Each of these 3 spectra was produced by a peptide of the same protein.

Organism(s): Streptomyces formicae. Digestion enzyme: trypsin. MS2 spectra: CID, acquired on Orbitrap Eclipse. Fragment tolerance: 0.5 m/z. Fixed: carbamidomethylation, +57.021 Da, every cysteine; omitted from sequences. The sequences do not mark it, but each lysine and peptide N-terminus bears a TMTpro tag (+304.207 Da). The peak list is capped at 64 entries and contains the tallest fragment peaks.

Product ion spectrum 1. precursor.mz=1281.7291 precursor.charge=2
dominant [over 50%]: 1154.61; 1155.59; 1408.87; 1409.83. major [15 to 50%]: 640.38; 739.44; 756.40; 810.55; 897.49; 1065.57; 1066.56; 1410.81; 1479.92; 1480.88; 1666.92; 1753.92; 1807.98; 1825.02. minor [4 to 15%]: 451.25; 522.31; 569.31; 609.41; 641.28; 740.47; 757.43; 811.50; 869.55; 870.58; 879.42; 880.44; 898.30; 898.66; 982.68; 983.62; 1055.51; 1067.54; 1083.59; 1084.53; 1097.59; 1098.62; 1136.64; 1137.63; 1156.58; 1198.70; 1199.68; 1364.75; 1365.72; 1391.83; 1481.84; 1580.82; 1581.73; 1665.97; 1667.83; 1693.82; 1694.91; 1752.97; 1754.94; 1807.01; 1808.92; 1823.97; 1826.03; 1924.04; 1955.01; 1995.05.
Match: TYAVASWAPITDIIFSAK [99%]
Ions assigned: 1408.87 -> y(10), 1154.61 -> b(8), 1479.92 -> y(11), 1065.57 -> b(7)-H2O, 810.55 -> b(5), 1066.56 -> b(7)-H2O 13C, 739.44 -> b(4), 897.49 -> b(6), 640.38 -> b(3), 756.40 -> y(4), 811.50 -> b(5) 13C, 1752.97 -> y(13), 609.41 -> y(3), 1083.59 -> b(7), 569.31 -> b(2), 869.55 -> y(5), 982.68 -> y(6), 1823.97 -> y(14), 1665.97 -> y(12), 1198.70 -> y(8), 1136.64 -> b(8)-H2O, 1055.51 -> a(7), 870.58 -> y(5) 13C, 1580.82 -> b(12), 451.25 -> y(1), 757.43 -> y(4) 13C, 898.30 -> b(6) 13C, 879.42 -> b(6)-H2O, 641.28 -> b(3) 13C, 522.31 -> y(2), 1364.75 -> b(10), 1097.59 -> y(7), 1098.62 -> y(7) 13C, 1693.82 -> b(13), 1391.83 -> y(10)-NH3

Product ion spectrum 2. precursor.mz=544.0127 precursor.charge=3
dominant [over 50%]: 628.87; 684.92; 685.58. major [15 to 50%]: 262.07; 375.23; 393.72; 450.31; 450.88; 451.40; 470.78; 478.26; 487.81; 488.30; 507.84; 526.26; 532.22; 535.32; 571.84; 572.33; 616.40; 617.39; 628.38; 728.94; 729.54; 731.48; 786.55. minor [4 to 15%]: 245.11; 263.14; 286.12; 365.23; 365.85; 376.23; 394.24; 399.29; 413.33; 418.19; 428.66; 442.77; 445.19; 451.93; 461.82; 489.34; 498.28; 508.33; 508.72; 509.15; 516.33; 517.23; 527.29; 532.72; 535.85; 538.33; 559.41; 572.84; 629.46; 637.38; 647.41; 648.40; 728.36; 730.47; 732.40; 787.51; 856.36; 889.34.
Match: VLVIGLDGALLSR [99%]
Ions assigned: 628.87 -> b(10)++, 684.92 -> b(11)++, 616.40 -> y(6) or b(3), 450.31 -> b(6)++, 262.07 -> y(2), 375.23 -> y(3), 572.33 -> b(9)++, 729.54 -> b(4), 728.94 -> b(12)++, 488.30 -> y(4), 731.48 -> y(7), 507.84 -> y(10)++ or b(7)++, 786.55 -> b(5), 732.40 -> y(7) 13C, 730.47 -> b(4) 13C, 787.51 -> b(5) 13C, 376.23 -> y(3) 13C, 559.41 -> y(5), 245.11 -> y(2)-NH3

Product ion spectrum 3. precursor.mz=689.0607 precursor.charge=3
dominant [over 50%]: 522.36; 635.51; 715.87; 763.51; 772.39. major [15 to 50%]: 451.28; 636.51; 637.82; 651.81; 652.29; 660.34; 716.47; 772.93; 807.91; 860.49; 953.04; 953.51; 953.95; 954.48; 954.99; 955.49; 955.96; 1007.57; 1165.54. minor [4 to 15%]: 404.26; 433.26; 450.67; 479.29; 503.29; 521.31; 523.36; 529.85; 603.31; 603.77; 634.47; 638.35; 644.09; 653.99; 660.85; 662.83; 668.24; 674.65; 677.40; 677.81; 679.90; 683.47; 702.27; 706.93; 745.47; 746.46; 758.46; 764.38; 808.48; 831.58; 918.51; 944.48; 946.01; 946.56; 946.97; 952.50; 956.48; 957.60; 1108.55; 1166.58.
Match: VVNNEFTGHQLAK [99%]
Ions assigned: 715.87 -> b(10)++, 635.51 -> y(3), 522.36 -> y(2), 772.39 -> b(11)++, 763.51 -> y(4), 651.81 -> b(9)++, 451.28 -> y(1), 807.91 -> b(12)++, 1165.54 -> b(8), 860.49 -> b(5), 636.51 -> y(3) 13C, 1007.57 -> b(6), 746.46 -> y(4)-NH3, 831.58 -> y(12)++, 1108.55 -> b(7), 603.31 -> y(8)++, 764.38 -> y(4) 13C, 1166.58 -> b(8) 13C, 529.85 -> y(7)++, 404.26 -> b(1), 523.36 -> y(2) 13C, 706.93 -> b(10)-H2O++, 479.29 -> y(6)++, 503.29 -> b(2), 433.26 -> y(1)-H2O, 745.47 -> y(4)-H2O

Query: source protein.
Nucleotide pyrophosphatase (KY5_2995c, A0A291Q963).

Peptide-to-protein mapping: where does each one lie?
VLVIGLDGALLSR (37-49), VVNNEFTGHQLAK (100-112), TYAVASWAPITDIIFSAK (129-146).

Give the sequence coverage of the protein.
44 of the 497 residues, or 9%.